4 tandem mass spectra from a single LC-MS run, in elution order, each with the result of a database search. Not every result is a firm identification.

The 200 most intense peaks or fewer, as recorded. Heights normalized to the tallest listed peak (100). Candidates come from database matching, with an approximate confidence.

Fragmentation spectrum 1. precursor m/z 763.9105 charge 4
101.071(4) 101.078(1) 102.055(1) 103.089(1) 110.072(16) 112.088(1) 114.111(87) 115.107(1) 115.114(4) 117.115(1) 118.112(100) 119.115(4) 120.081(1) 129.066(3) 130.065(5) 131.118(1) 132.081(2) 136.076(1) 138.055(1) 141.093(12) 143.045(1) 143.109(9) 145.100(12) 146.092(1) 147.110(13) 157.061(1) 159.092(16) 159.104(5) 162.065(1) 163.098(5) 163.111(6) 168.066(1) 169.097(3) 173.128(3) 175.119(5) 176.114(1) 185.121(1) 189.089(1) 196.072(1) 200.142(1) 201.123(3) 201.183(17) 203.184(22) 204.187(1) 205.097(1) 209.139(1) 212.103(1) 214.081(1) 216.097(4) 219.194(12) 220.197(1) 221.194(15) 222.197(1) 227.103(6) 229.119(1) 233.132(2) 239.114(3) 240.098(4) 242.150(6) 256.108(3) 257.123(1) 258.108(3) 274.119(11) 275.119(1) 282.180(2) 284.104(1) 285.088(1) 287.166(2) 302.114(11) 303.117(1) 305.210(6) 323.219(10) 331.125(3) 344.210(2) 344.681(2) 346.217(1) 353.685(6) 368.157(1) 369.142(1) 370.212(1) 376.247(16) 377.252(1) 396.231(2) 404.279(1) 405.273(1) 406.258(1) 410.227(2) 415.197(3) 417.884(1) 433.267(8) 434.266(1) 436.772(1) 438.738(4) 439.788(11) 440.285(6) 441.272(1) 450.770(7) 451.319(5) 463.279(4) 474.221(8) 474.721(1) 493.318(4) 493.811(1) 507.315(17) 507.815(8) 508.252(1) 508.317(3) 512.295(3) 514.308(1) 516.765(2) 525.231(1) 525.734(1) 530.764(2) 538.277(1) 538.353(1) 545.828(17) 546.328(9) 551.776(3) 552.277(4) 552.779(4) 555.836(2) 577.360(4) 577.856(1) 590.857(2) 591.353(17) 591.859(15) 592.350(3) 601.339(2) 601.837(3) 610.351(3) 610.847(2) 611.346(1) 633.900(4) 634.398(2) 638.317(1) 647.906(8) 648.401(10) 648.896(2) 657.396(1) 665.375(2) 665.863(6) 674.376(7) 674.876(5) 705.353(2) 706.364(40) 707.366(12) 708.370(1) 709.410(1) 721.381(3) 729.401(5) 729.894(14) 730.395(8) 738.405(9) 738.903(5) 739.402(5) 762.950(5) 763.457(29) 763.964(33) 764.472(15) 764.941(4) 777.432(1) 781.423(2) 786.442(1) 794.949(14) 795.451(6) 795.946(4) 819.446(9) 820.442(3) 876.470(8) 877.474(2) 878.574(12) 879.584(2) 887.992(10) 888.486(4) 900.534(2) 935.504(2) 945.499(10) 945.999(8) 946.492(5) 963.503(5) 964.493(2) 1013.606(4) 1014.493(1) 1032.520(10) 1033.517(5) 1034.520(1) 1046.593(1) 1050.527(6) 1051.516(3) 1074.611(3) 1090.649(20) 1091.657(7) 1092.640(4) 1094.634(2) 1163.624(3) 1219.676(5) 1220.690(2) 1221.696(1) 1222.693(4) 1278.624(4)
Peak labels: y1 at 175.119 | y5 at 878.574 | y5 2+ at 439.788 | y7 at 1090.649 | y7 2+ at 545.828 | y8 at 1219.676 | y8 2+ at 610.351 | y9 2+ at 674.376 | y10 2+ at 738.405 | y11 2+ at 794.949 | y12 2+ at 887.992 | y13 2+ at 945.499 | b1 at 376.247 | b2 at 463.279 | b4 at 706.364 | b5 at 819.446 | b6 at 876.470 | b7 at 963.503 | b8 at 1050.527 | b9 at 1163.624 | b10 at 1278.624 | y8-H2O 2+ at 601.339 | y8-NH3 2+ at 601.837 | y9-H2O 2+ at 665.375 | y9-NH3 2+ at 665.863 | y10-H2O 2+ at 729.401 | y10-NH3 2+ at 729.894 | y11-NH3 2+ at 786.442 | b8-H2O at 1032.520 | a7 at 935.504 | internal SL-CO at 173.128 | internal SL at 201.123 | internal SQ at 216.097 | internal EP at 227.103 | internal DI at 229.119 | internal QE-H2O at 240.098 | internal LQ at 242.150 | internal QQ at 257.123 | internal QE at 258.108 | internal N[+0.9840]W-CO at 274.119 | internal N[+0.9840]W at 302.114 | internal SQD at 331.125 | internal LN[+0.9840]W at 415.197 | imm Q at 101.071 | imm E at 102.055 | imm R-NH3 at 112.088 | imm W at 159.092 | tag ion at 305.210 | reporter ion at 114.111 | reporter ion at 115.107 | reporter ion at 115.114 | reporter ion at 117.115 | reporter ion at 118.112 | reporter ion at 119.115 | internal N[+0.9840]W-CO isotope at 275.119 | internal N[+0.9840]W isotope at 303.117 | b1 isotope at 377.252 | y7 2+ isotope at 546.328 | y8 2+ isotope at 610.847 | y8 2+ 2nd isotope at 611.346 | y9 2+ isotope at 674.876 | b4 isotope at 707.366 | b4 2nd isotope at 708.370 | y10-NH3 2+ isotope at 730.395 | y10 2+ isotope at 738.903 | y10 2+ 2nd isotope at 739.402 | y11 2+ isotope at 795.451 | y11 2+ 2nd isotope at 795.946 | b5 isotope at 820.442 | b6 isotope at 877.474 | y5 isotope at 879.584 | y12 2+ isotope at 888.486 | y13 2+ isotope at 945.999 | b8-H2O isotope at 1033.517 | b8-H2O 2nd isotope at 1034.520 | y7 isotope at 1091.657 | y8 isotope at 1220.690 | y8 2nd isotope at 1221.696
Best hit: [+304.2054]-ASQDIGSSLN[+0.9840]WLQQEPDGTIK[+304.2054]R
Certainty: 0.60
Alternatives: [+304.2054]-ASQDIGSSLNWLQQEPDGTIK[+304.2054]R isolated at M+1 (0.30)
A deamidated peptide is hard to tell from a heavier isotope of the unmodified one.

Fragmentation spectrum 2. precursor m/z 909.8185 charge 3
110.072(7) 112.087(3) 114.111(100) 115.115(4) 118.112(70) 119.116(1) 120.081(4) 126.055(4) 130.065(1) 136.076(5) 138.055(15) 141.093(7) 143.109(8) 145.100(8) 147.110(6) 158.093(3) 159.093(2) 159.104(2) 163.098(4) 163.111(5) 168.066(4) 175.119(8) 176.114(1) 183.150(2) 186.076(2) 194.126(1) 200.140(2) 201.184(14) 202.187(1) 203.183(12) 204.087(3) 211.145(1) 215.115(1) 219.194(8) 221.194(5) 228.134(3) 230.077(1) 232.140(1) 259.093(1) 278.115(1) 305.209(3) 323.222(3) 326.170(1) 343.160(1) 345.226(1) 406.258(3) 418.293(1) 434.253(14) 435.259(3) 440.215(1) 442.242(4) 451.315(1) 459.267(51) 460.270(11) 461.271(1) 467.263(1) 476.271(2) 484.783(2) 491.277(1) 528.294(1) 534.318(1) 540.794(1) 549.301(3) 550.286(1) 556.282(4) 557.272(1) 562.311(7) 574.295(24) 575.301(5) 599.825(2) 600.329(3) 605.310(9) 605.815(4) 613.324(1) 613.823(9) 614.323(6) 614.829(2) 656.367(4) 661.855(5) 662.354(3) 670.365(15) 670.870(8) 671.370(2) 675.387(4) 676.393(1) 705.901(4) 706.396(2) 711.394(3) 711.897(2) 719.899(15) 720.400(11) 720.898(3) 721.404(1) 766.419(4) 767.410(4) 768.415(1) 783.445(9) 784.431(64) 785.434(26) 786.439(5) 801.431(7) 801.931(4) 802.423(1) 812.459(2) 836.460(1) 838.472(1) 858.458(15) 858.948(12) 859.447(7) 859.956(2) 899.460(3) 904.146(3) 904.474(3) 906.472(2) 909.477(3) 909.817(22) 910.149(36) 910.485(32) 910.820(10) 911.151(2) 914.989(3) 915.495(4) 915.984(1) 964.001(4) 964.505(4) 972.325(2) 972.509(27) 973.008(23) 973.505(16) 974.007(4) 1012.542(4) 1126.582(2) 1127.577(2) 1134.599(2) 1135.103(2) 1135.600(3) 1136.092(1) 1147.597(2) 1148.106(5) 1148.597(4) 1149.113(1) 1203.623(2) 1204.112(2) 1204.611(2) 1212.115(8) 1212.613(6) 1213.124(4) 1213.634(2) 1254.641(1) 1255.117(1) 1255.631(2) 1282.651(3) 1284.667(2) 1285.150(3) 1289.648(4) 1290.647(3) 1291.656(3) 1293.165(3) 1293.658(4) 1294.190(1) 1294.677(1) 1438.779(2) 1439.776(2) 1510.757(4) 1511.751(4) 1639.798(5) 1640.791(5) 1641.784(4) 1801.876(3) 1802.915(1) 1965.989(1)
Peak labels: y1 at 175.119 | y2 at 232.140 | y3 at 345.226 | y4 at 459.267 | y5 at 574.295 | y7 at 784.431 | y8 at 899.460 | y9 at 1012.542 | y10 at 1126.582 | y11 at 1289.648 | y20 2+ at 1147.597 | b1 at 434.253 | b2 at 491.277 | b3 at 562.311 | b5 at 812.459 | b6 2+ at 484.783 | b7 2+ at 549.301 | b8 2+ at 613.823 | b9 2+ at 670.365 | b10 at 1438.779 | b10 2+ at 719.899 | b11 2+ at 801.431 | b12 2+ at 858.458 | b13 2+ at 914.989 | b14 2+ at 972.509 | y1-NH3 at 158.093 | y2-NH3 at 215.115 | y4-NH3 at 442.242 | y5-NH3 at 557.272 | y7-NH3 at 767.410 | b6-NH3 2+ at 476.271 | b7-NH3 2+ at 540.794 | b8-NH3 2+ at 605.310 | b9-NH3 2+ at 661.855 | b10-NH3 2+ at 711.394 | b13-NH3 2+ at 906.472 | b14-NH3 2+ at 964.001 | a1 at 406.258 | a3 at 534.318 | parent-NH3 3+ at 904.146 | parent 3+ at 909.817 | internal PL-CO at 183.150 | internal NL-CO at 200.140 | internal PL at 211.145 | internal NL at 228.134 | internal N[+0.9840]N at 230.077 | internal EE at 259.093 | internal YN at 278.115 | internal LDP at 326.170 | internal NLD at 343.160 | internal NLDP at 440.215 | imm H at 110.072 | imm R-NH3 at 112.087 | imm Y at 136.076 | reporter ion at 114.111 | reporter ion at 115.115 | reporter ion at 118.112 | reporter ion at 119.116 | b1 isotope at 435.259 | y4 isotope at 460.270 | y4 2nd isotope at 461.271 | y5 isotope at 575.301 | b8-NH3 2+ isotope at 605.815 | b8 2+ isotope at 614.323 | b8 2+ 2nd isotope at 614.829 | b9-NH3 2+ isotope at 662.354 | b9 2+ isotope at 670.870 | b9 2+ 2nd isotope at 671.370 | b10-NH3 2+ isotope at 711.897 | b10 2+ isotope at 720.400 | b10 2+ 2nd isotope at 720.898 | b10 2+ 3rd isotope at 721.404 | y7-NH3 isotope at 768.415 | y7 isotope at 785.434 | y7 2nd isotope at 786.439 | b11 2+ isotope at 801.931 | parent-NH3 3+ isotope at 904.474 | parent 3+ isotope at 910.149 | parent 3+ 2nd isotope at 910.485 | parent 3+ 3rd isotope at 910.820 | b13 2+ isotope at 915.495 | b14-NH3 2+ isotope at 964.505 | b14 2+ isotope at 973.008 | b14 2+ 2nd isotope at 973.505 | b14 2+ 3rd isotope at 974.007 | y10 isotope at 1127.577 | y11 isotope at 1290.647 | y11 2nd isotope at 1291.656 | b10 isotope at 1439.776
Best hit: [+304.2054]-EGAIHREELVYNLDPLN[+0.9840]NLGR
Certainty: 0.99

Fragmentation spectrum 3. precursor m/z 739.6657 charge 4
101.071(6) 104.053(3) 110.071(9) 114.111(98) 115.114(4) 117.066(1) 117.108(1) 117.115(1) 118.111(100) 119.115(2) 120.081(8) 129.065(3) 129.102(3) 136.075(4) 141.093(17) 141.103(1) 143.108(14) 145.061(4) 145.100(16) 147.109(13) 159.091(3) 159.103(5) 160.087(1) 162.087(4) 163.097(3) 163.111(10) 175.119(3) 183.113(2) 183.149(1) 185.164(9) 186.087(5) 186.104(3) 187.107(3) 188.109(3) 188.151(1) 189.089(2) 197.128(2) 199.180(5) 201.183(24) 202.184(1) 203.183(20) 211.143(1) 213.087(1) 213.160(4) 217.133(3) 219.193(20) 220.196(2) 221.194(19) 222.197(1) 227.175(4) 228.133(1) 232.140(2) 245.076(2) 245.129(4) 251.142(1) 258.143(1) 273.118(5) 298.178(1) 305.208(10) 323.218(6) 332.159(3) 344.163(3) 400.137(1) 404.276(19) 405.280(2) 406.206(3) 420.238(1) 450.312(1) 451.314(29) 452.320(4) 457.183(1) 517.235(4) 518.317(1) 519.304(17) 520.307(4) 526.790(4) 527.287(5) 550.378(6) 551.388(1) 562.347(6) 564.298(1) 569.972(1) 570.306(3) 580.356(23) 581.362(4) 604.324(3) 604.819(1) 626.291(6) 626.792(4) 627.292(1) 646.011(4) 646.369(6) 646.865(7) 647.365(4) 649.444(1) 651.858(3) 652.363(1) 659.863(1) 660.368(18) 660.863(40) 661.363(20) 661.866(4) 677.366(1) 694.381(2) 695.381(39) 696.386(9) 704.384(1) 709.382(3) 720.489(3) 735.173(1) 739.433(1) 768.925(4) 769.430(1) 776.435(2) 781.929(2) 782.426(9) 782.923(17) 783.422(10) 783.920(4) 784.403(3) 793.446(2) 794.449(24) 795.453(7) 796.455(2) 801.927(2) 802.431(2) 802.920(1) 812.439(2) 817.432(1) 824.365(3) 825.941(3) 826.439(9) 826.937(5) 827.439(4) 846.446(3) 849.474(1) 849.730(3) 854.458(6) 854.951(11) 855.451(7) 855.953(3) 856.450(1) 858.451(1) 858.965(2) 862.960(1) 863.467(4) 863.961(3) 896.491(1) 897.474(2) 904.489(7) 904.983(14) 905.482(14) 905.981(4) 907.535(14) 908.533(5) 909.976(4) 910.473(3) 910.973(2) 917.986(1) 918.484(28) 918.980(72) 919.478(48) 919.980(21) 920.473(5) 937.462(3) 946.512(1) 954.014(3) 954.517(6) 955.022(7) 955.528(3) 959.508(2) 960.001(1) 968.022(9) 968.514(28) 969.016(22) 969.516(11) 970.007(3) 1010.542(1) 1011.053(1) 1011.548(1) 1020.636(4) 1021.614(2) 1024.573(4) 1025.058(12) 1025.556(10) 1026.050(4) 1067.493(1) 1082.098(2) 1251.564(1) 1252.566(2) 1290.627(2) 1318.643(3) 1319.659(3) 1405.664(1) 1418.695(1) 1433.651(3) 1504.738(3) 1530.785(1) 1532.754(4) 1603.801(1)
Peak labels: y1 at 451.314 | y2 at 580.356 | y3 at 695.381 | y4 at 794.449 | y5 at 907.535 | y6 at 1020.636 | b1 at 404.276 | b2 at 519.304 | b5 at 897.474 | b6 2+ at 527.287 | b8 2+ at 604.324 | b9 2+ at 660.863 | b10 2+ at 709.382 | b11 2+ at 782.923 | b12 2+ at 826.439 | b13 2+ at 854.951 | b14 2+ at 918.980 | b15 2+ at 968.514 | b16 2+ at 1025.058 | y2-H2O at 562.347 | y3-H2O at 677.366 | y4-H2O at 776.435 | b9-H2O 2+ at 651.858 | b12-H2O 2+ at 817.432 | b13-NH3 2+ at 846.446 | b14-H2O 2+ at 909.976 | b15-H2O 2+ at 959.508 | parent-H2O 4+ at 735.173 | internal SG-CO at 117.066 | internal SG at 145.061 | internal LP-CO at 183.149 | internal VL-CO at 185.164 | internal GQ at 186.087 | internal LL-CO at 199.180 | internal LP at 211.143 | internal VL at 213.160 | internal PF-CO at 217.133 | internal LL at 227.175 | internal QV at 228.133 | internal DE at 245.076 | internal PF at 245.129 | internal SGQ at 273.118 | internal PFS at 332.159 | imm Q at 101.071 | imm Y at 136.075 | reporter ion at 114.111 | reporter ion at 115.114 | reporter ion at 117.108 | reporter ion at 117.115 | reporter ion at 118.111 | reporter ion at 119.115 | b1 isotope at 405.280 | y1 isotope at 452.320 | b2 isotope at 520.307 | y2 isotope at 581.362 | b9-H2O 2+ isotope at 652.363 | b9 2+ isotope at 661.363 | b9 2+ 2nd isotope at 661.866 | y3 isotope at 696.386 | b11 2+ isotope at 783.422 | b11 2+ 2nd isotope at 783.920 | y4 isotope at 795.453 | y4 2nd isotope at 796.455 | b12 2+ isotope at 826.937 | b12 2+ 2nd isotope at 827.439 | b13 2+ isotope at 855.451 | b13 2+ 2nd isotope at 855.953 | b13 2+ 3rd isotope at 856.450 | y5 isotope at 908.533 | b14-H2O 2+ isotope at 910.473 | b14-H2O 2+ 2nd isotope at 910.973 | b14 2+ isotope at 919.478 | b14 2+ 2nd isotope at 919.980 | b15-H2O 2+ isotope at 960.001 | b15 2+ isotope at 969.016 | b15 2+ 2nd isotope at 969.516 | b16 2+ isotope at 1025.556 | b16 2+ 2nd isotope at 1026.050
Best hit: [+304.2054]-VN[+0.9840]TNYRPGLPFSGQVLLVDEK[+304.2054]
Certainty: 0.95

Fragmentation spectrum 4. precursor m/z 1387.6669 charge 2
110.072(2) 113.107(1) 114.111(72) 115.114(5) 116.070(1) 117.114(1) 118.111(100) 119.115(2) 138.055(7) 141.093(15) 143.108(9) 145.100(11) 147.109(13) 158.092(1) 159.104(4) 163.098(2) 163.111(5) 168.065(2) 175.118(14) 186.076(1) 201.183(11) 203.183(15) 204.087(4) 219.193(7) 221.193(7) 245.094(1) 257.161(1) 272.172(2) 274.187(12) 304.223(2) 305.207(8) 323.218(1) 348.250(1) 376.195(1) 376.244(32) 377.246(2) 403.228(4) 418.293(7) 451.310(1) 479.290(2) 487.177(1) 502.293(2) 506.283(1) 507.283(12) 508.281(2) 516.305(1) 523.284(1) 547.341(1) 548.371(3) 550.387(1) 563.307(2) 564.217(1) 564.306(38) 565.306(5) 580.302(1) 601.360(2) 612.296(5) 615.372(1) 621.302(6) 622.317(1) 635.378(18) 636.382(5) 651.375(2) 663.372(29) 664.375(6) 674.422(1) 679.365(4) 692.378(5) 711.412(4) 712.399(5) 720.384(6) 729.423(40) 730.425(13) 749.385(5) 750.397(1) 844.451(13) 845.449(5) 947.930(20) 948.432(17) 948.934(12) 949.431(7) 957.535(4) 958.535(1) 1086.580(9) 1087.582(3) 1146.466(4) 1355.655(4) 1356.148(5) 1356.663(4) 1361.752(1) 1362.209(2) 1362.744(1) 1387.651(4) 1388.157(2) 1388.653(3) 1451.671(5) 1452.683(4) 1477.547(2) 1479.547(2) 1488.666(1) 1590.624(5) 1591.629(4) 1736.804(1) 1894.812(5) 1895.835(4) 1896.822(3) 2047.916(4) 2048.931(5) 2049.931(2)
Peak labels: y1 at 175.118 | y2 at 274.187 | y3 at 403.228 | y4 at 502.293 | y5 at 601.360 | y6 at 729.423 | y7 at 844.451 | y8 at 957.535 | y9 at 1086.580 | y12 at 1451.671 | y15 at 1736.804 | b1 at 376.244 | b2 at 507.283 | b3 at 564.306 | b4 at 663.372 | y1-NH3 at 158.092 | y2-NH3 at 257.161 | y6-H2O at 711.412 | y6-NH3 at 712.399 | a1 at 348.250 | a2 at 479.290 | a4 at 635.378 | parent-CH4SO 2+ at 1355.655 | internal PM[+15.9949] at 245.094 | reporter ion at 113.107 | reporter ion at 114.111 | reporter ion at 115.114 | reporter ion at 117.114 | reporter ion at 118.111 | reporter ion at 119.115 | b1 isotope at 377.246 | b3 isotope at 565.306 | a4 isotope at 636.382 | b4 isotope at 664.375 | y6 isotope at 730.425 | y7 isotope at 845.449 | y8 isotope at 958.535 | y9 isotope at 1087.582 | parent-CH4SO 2+ isotope at 1356.148 | y12 isotope at 1452.683
Best hit: [+304.2054]-AMGVPM[+15.9949]MGLDYSDEIN[+0.9840]QVVEVR
Certainty: 0.60
Alternatives: [+304.2054]-AMGVPMM[+15.9949]GLDYSDEIN[+0.9840]QVVEVR (0.35)
Too few site-determining ions to place the modification firmly.

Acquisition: The study asks how obesity changes the protein cargo of circulating small extracellular vesicles (sEVs) and how this affects breast cancer. Plasma sEVs from C57BL/6 mice fed a high fat diet or a matched control diet (4 female and 4 male each) were profiled by iTRAQ 8-plex quantitative proteomics, with all groups pooled into one labelled mixture. Recorded for this sample: organism: Mus musculus; strain: C57BL/6; material: circulating small extracellular vesicles from blood; extract: ultracentrifugation-purified small extracellular vesicles, tryptic peptides; diet: control diet and high fat diet samples mixed (iTRAQ). Cleavage enzyme: trypsin. The spectra were recorded on Q Exactive.